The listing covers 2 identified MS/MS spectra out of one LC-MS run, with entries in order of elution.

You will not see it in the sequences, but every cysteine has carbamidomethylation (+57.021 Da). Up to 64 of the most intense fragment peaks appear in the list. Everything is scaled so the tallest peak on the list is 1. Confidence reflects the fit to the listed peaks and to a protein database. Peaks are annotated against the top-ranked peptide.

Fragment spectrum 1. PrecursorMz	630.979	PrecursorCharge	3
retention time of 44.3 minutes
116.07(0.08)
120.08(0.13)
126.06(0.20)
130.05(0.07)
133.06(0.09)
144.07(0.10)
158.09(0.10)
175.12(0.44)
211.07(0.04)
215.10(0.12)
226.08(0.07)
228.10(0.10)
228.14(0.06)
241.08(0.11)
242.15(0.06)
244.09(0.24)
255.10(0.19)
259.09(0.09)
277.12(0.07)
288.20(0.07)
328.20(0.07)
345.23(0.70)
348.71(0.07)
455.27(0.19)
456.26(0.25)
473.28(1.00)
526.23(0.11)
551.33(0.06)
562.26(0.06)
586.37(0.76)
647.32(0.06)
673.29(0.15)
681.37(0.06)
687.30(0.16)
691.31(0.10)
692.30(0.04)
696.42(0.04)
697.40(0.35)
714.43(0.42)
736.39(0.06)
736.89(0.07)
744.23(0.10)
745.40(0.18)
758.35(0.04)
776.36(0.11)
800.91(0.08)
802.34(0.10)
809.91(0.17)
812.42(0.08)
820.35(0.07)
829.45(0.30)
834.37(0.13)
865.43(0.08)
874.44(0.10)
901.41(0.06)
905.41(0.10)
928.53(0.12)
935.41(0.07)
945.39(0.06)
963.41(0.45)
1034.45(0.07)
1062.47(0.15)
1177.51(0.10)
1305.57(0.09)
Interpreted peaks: y1 at 175.12; y2 at 288.20; y3 at 345.23; y4 at 473.28; y5 at 586.37; y6 at 714.43; y7 at 829.45; y8 at 928.53; y12++ at 745.40; y13++ at 809.91; y14++ at 874.44; b1 at 144.07; b5 at 687.30; b6 at 834.37; b7 at 963.41; b8 at 1062.47; b9 at 1177.51; b10 at 1305.57; y1-NH3 at 158.09; y3-NH3 at 328.20; y4-H2O at 455.27; y4-NH3 at 456.26; y6-NH3 at 697.40; y7-NH3 at 812.42; y12-H2O++ at 736.39; y12-NH3++ at 736.89; y13-H2O++ at 800.91; y14-H2O++ at 865.43; b2-H2O at 255.10; a1 at 116.07; a7 at 935.41; VD internal at 215.10; EE-H2O internal at 241.08; QL internal at 242.15; DQ internal at 244.09; EE internal at 259.09; FE internal at 277.12; EERF internal at 562.26; immonium F at 120.08
Interpretation: (ac)-TEEERFEVDQLQGLR
Confidence in the match: very strong, 99%
Calculated mass: 1889.9119 Da
Protein's organism: Homo sapiens

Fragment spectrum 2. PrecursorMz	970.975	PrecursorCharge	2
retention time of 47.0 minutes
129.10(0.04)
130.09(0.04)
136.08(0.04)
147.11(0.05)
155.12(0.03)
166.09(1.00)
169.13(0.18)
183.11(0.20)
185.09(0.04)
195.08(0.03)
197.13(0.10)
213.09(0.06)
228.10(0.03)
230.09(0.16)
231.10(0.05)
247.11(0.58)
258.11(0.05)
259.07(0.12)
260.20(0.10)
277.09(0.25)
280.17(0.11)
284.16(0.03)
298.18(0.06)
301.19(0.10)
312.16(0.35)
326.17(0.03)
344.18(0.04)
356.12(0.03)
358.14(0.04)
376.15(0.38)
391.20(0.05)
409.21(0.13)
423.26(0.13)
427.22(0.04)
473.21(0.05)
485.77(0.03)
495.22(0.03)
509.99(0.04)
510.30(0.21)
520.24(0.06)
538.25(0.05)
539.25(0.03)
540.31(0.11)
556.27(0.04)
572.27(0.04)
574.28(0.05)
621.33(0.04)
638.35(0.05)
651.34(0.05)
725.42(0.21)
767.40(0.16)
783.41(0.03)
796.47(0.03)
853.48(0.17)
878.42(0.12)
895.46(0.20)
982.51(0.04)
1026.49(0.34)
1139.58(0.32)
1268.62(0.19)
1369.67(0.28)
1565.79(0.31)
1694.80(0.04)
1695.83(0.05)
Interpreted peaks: y1 at 147.11; y2 at 260.20; y3 at 423.26; y4 at 510.30; y5 at 638.35; y6 at 767.40; y7 at 895.46; y8 at 1026.49; y9 at 1139.58; y10 at 1268.62; y11 at 1369.67; y13 at 1565.79; y13++ at 783.41; b2 at 247.11; b3 at 376.15; b4 at 473.21; b5 at 572.27; y1-H2O at 129.10; y1-NH3 at 130.09; y5-NH3 at 621.33; y7-NH3 at 878.42; b2-CH4SO at 183.11; b3-CH4SO at 312.16; b3-H2O at 358.14; b4-CH4SO at 409.21; PV-CO internal at 169.13; PV internal at 197.13; TE-H2O internal at 213.09; TE internal at 231.10; QE internal at 258.11; M(ox)E-H2O internal at 259.07; M(ox)E internal at 277.09; PVT-H2O internal at 280.17; PVT internal at 298.18; EPV internal at 326.17; TEL internal at 344.18; EPVT internal at 427.22; PVTEL internal at 540.31; immonium Y at 136.08
Interpretation: VM(ox)EPVTELMQEQSYLK
Confidence in the match: very strong, 99%
Calculated mass: 1939.9271 Da
Protein's organism: Homo sapiens

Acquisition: Biological source: Homo sapiens. Spectra were acquired by HCD fragmentation.